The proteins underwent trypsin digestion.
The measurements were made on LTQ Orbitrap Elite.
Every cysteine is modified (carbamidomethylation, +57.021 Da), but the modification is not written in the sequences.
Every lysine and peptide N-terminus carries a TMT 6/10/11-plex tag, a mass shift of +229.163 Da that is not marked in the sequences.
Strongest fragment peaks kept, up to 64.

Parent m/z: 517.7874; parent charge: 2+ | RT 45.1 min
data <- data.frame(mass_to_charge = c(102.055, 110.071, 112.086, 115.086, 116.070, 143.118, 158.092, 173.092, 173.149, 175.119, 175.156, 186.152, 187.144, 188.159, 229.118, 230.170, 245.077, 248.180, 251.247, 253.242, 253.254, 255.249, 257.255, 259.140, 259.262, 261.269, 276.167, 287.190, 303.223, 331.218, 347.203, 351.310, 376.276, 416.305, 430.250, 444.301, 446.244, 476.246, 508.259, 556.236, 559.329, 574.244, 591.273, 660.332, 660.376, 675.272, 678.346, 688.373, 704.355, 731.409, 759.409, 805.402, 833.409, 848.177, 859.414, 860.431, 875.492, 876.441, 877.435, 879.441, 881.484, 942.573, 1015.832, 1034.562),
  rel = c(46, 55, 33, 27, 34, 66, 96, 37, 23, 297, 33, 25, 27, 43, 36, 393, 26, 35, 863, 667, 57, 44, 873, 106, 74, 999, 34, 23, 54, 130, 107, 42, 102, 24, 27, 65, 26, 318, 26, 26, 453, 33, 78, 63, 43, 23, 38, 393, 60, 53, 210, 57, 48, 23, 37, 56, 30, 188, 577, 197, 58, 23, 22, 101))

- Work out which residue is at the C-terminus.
  That is arginine (R).

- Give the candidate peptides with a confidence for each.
  TIDEATR
Confidence in the match: high

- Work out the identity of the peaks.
  102.055: immonium E, 112.086: immonium R-NH3, 158.092: y(1)-NH3, 175.119: y(1), 230.170: tag ion, 259.140: y(2)-NH3, 276.167: y(2), 303.223: a(1), 331.218: b(1), 347.203: y(3), 416.305: a(2), 444.301: b(2), 476.246: y(4), 559.329: b(3), 574.244: y(5)-NH3, 591.273: y(5), 660.376: a(4), 688.373: b(4), 704.355: y(6), 731.409: a(5), 759.409: b(5), 1034.562: parent